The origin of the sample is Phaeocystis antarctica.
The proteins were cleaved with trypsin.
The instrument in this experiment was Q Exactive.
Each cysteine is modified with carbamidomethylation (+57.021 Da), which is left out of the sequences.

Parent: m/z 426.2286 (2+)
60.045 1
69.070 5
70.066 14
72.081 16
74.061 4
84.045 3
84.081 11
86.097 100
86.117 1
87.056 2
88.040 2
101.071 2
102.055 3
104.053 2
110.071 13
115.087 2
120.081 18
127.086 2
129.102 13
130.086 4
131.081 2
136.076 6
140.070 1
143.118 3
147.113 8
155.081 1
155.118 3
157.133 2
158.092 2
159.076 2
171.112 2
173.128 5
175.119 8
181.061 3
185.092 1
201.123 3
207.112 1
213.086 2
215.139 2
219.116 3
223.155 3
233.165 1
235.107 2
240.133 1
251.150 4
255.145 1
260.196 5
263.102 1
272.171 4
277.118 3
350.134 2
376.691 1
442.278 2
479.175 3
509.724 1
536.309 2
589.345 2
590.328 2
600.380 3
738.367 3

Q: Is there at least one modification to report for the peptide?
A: No, none to report.

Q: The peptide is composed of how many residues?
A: The peptide has 7 residues.

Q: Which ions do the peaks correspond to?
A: S immonium 60.045; E-H2O immonium 84.045; K-NH3 immonium 84.081; L/I immonium 86.097; D immonium 88.040; E immonium 102.055; F immonium 120.081; y1-H2O 129.102; y1-NH3 130.086; y1 147.113; a2 173.128; b2 201.123; internal-DF-CO 235.107; y2 260.196; internal-DF 263.102; internal-FE 277.118; internal-SDF 350.134; internal-SDFE 479.175; y4 536.309; y6 738.367

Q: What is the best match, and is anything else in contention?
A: ISDFELK
Confidence: 0.98

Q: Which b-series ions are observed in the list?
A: b2.